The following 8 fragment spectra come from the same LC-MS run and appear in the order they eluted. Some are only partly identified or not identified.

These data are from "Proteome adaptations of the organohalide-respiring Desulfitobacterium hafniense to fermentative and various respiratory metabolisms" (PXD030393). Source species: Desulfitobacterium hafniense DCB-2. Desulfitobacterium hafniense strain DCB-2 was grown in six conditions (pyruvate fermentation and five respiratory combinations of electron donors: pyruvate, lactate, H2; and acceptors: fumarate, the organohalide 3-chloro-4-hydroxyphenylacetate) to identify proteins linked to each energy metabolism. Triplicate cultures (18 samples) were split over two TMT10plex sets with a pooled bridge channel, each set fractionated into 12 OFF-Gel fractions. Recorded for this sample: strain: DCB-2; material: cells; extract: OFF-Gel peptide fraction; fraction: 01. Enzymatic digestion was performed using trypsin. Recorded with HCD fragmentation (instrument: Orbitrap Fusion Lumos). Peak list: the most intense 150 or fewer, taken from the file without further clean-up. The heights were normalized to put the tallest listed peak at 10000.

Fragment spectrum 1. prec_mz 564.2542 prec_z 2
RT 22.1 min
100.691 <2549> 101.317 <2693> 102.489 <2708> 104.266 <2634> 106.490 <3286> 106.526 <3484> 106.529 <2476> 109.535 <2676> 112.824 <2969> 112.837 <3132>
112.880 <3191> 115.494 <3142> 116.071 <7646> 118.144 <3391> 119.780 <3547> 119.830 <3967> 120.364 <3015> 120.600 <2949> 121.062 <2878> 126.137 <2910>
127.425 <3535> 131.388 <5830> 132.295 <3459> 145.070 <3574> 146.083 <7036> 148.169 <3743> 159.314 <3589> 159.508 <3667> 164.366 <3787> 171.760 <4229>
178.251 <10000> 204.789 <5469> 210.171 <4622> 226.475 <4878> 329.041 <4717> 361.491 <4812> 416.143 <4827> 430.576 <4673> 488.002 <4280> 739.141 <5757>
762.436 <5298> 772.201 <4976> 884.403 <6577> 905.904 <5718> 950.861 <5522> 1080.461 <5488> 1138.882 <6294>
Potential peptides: not identified

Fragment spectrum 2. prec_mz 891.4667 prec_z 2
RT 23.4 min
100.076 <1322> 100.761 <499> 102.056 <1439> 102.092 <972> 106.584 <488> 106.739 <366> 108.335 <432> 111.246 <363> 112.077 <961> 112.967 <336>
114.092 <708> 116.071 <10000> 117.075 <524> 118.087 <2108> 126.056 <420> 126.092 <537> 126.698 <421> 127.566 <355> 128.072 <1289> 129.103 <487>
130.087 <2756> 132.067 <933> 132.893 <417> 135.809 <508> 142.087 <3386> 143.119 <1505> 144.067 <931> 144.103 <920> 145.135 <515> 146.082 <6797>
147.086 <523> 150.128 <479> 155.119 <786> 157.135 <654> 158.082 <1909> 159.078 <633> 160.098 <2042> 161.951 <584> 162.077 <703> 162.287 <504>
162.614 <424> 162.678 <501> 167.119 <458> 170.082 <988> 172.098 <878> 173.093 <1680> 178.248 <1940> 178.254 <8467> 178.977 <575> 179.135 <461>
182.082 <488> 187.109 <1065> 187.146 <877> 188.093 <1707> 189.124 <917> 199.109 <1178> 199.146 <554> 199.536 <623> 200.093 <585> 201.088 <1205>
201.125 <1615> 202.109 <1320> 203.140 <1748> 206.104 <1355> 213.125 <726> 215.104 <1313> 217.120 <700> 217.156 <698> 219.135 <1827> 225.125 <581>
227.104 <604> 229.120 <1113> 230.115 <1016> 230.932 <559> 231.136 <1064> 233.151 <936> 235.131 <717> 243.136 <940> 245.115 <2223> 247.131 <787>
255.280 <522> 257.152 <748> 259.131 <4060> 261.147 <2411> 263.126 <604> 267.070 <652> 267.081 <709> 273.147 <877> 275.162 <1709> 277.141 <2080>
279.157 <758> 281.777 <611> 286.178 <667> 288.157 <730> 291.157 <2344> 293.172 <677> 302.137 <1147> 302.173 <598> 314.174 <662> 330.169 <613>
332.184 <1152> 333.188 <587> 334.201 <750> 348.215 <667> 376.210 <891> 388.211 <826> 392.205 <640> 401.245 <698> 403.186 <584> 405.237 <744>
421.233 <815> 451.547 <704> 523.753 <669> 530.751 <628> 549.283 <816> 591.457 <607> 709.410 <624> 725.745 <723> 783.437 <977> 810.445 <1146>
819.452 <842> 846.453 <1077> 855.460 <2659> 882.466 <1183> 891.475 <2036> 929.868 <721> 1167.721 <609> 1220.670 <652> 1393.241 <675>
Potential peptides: unknown

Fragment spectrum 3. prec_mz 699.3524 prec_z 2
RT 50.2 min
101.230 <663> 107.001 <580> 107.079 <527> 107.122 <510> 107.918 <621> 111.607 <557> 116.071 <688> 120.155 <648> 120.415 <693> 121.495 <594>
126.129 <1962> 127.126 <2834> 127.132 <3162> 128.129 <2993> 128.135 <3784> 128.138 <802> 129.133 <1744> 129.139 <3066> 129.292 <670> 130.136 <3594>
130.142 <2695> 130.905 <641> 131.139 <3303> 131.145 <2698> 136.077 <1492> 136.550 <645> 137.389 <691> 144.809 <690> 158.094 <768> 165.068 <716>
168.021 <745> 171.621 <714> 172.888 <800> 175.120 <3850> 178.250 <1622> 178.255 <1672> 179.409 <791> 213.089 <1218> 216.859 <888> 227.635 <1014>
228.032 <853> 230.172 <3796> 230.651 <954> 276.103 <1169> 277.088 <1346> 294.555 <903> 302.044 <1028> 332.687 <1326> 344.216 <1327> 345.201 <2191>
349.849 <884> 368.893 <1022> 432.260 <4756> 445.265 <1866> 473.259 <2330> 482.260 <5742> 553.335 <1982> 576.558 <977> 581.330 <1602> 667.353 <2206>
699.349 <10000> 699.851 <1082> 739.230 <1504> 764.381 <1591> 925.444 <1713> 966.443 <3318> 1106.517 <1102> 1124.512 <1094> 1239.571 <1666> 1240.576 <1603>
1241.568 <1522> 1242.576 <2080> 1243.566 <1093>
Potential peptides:
1. [+229.1629]-NEYQSDASVR | 80%
Fragment matches: 175.120 [y1], 432.260 [y4], 925.444 [y8], 344.216 [b1], 473.259 [b2], 764.381 [b4], 966.443 [b6], 1124.512 [b8], 158.094 [y1-NH3], 445.265 [a2], 699.349 [precursor++], 136.077 [Imm-Y], 230.172 [intact tag], 126.129 [reporter ion], 127.126 [reporter ion], 127.132 [reporter ion], 128.129 [reporter ion], 128.135 [reporter ion], 128.138 [reporter ion], 129.133 [reporter ion], 129.139 [reporter ion], 130.136 [reporter ion], 130.142 [reporter ion], 131.139 [reporter ion], 131.145 [reporter ion], 699.851 [precursor++ M+1]

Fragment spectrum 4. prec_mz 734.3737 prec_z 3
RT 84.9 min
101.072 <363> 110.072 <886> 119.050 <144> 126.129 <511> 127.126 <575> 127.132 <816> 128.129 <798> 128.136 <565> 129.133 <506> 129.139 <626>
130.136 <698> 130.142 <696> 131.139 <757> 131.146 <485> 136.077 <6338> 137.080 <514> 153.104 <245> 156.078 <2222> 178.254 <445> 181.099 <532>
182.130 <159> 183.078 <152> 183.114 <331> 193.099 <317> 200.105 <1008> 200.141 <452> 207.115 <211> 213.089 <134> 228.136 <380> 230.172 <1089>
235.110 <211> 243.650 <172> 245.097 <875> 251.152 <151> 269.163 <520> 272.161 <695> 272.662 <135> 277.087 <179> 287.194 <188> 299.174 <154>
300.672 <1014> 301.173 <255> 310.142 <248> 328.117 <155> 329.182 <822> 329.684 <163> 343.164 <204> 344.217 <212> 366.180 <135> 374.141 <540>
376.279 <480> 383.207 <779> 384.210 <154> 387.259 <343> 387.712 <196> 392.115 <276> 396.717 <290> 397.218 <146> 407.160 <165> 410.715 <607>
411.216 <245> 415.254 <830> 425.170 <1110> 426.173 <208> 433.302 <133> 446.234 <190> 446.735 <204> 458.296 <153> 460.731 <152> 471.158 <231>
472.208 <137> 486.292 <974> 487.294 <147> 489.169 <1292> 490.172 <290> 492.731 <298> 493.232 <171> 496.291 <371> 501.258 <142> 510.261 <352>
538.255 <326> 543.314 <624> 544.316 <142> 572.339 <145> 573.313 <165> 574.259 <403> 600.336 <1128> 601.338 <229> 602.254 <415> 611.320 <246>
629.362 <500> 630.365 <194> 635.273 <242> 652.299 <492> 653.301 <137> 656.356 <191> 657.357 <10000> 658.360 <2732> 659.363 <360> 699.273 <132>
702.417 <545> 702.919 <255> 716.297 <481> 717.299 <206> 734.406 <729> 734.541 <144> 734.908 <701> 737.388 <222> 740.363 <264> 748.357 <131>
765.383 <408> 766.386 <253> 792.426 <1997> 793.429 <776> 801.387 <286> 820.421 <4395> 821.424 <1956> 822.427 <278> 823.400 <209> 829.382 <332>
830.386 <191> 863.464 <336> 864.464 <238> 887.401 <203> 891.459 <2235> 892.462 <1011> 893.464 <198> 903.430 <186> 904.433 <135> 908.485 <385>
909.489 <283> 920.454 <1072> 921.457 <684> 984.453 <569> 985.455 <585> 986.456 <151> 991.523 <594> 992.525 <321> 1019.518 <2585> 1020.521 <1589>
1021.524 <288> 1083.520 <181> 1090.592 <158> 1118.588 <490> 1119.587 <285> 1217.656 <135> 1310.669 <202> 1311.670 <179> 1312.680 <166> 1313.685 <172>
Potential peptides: none found

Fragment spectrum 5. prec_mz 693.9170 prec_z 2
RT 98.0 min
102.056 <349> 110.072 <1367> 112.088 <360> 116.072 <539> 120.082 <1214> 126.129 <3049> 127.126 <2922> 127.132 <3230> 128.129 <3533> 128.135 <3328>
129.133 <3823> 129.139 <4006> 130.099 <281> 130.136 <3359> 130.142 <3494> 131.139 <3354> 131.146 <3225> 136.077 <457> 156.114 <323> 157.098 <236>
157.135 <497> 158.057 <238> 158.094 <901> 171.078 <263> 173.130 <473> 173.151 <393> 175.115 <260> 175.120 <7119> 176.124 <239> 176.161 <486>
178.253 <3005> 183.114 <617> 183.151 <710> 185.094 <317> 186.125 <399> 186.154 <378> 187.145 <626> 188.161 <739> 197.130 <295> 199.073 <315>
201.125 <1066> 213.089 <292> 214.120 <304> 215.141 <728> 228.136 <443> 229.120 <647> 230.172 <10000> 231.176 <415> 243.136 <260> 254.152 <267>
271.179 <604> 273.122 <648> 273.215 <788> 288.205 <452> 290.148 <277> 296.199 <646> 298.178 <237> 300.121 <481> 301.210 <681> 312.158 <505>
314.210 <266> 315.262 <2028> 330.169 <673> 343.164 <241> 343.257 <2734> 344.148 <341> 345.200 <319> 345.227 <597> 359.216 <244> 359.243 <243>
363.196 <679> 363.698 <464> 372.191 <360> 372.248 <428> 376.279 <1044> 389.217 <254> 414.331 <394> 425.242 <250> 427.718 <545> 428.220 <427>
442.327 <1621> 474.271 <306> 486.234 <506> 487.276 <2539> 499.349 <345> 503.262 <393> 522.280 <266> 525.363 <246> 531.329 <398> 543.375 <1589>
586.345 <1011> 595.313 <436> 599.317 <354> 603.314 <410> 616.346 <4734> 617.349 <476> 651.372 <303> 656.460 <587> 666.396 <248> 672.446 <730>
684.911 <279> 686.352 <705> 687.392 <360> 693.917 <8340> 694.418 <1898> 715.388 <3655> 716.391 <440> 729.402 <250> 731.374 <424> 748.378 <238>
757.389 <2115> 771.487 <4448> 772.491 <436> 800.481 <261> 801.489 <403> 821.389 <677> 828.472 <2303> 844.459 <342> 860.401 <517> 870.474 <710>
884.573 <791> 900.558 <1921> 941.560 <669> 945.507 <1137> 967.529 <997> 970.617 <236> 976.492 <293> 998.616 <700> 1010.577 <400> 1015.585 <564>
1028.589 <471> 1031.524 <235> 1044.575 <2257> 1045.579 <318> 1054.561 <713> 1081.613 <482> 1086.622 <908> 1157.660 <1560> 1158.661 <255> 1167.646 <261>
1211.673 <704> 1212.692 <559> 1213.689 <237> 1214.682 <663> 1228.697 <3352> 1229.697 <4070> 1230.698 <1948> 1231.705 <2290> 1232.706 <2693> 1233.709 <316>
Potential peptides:
1. [+229.1629]-IVTLDLNVDR | 98%
Fragment matches: 175.120 [y1], 290.148 [y2], 389.217 [y3], 503.262 [y4], 616.346 [y5], 731.374 [y6], 844.459 [y7], 945.507 [y8], 1044.575 [y9], 343.257 [b1], 442.327 [b2], 543.375 [b3], 656.460 [b4], 771.487 [b5], 884.573 [b6], 998.616 [b7], 158.094 [y1-NH3], 273.122 [y2-NH3], 372.191 [y3-NH3], 486.234 [y4-NH3], 599.317 [y5-NH3], 525.363 [b3-H2O], 315.262 [a1], 414.331 [a2], 970.617 [a7], 684.911 [precursor-H2O++], 693.917 [precursor++], 296.199 [VTL-H2O internal], 312.158 [TLD-H2O internal], 314.210 [VTL internal], 330.169 [TLD internal], 343.164 [DLN internal], 112.088 [Imm-R-NH3], 230.172 [intact tag], 126.129 [reporter ion], 127.126 [reporter ion], 127.132 [reporter ion], 128.129 [reporter ion], 128.135 [reporter ion], 129.133 [reporter ion], 129.139 [reporter ion], 130.136 [reporter ion], 130.142 [reporter ion], 131.139 [reporter ion], 131.146 [reporter ion], 176.124 [y1 M+1], 231.176 [intact tag M+1], 617.349 [y5 M+1], 694.418 [precursor++ M+1], 772.491 [b5 M+1], 1045.579 [y9 M+1]

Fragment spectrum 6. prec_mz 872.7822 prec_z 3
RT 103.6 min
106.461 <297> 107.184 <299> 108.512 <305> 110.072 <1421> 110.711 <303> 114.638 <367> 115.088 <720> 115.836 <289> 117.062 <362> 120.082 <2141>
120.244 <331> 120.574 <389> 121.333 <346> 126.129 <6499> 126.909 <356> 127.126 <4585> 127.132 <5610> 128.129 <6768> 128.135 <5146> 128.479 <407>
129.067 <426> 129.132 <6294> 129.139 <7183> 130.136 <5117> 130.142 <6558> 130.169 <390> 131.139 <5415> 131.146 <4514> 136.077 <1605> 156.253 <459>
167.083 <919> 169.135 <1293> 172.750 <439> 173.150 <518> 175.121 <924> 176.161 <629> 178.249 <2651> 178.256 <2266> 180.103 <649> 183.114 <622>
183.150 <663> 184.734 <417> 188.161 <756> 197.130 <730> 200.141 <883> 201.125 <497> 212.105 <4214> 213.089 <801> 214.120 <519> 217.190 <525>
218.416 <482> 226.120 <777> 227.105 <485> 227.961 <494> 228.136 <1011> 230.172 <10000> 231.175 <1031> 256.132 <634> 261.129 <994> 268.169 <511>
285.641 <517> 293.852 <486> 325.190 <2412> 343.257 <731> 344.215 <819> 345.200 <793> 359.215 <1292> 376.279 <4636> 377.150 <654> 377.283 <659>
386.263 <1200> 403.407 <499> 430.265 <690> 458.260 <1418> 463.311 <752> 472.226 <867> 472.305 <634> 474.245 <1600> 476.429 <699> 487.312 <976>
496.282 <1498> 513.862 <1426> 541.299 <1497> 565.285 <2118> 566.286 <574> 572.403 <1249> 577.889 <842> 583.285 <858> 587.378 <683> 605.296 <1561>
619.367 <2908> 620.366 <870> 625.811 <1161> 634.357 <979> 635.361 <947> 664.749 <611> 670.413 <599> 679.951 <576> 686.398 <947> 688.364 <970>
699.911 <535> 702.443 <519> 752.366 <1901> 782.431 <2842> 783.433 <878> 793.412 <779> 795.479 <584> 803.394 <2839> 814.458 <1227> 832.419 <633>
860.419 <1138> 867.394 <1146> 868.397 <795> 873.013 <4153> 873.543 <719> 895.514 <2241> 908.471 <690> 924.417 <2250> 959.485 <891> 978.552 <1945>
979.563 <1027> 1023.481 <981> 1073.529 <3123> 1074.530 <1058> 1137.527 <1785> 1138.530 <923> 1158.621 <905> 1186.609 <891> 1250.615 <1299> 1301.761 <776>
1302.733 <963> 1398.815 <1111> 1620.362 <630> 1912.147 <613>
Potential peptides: none found

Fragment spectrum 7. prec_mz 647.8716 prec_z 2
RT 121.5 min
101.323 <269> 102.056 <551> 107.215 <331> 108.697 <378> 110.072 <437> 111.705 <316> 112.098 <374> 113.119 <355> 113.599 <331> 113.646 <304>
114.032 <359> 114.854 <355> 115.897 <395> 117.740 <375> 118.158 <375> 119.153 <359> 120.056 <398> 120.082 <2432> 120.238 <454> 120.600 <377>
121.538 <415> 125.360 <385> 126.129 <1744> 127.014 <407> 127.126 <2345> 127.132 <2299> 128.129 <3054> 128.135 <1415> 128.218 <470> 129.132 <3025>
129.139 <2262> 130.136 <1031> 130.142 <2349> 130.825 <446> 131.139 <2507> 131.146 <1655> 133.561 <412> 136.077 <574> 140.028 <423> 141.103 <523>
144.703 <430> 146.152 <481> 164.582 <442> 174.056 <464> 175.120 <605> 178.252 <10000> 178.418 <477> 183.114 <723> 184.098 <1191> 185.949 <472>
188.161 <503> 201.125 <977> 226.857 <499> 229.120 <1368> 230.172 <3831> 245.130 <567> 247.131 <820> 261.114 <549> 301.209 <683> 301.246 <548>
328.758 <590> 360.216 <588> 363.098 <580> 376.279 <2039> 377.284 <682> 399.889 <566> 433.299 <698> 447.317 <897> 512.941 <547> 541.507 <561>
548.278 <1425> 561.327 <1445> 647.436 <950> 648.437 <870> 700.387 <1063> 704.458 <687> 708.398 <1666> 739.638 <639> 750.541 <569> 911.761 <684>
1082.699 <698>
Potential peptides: unknown

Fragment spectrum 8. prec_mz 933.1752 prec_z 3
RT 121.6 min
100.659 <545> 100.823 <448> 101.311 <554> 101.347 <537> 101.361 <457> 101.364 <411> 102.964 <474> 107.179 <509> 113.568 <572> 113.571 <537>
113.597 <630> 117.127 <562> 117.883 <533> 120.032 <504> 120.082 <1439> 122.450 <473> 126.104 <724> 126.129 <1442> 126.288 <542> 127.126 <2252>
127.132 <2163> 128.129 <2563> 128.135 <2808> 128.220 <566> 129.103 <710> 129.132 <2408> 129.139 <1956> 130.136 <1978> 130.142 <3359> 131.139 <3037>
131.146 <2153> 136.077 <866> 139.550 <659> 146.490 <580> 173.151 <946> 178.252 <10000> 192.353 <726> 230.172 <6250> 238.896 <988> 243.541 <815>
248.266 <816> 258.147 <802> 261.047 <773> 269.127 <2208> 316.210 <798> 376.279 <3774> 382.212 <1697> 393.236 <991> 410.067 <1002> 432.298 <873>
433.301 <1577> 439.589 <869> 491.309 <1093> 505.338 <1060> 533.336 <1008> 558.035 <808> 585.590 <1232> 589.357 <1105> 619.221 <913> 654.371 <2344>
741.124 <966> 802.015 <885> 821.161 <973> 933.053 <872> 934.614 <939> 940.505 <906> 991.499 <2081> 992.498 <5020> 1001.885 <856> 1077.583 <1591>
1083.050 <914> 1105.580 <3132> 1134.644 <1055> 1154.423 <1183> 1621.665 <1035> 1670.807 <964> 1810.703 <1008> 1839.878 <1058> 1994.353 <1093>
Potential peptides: no confident match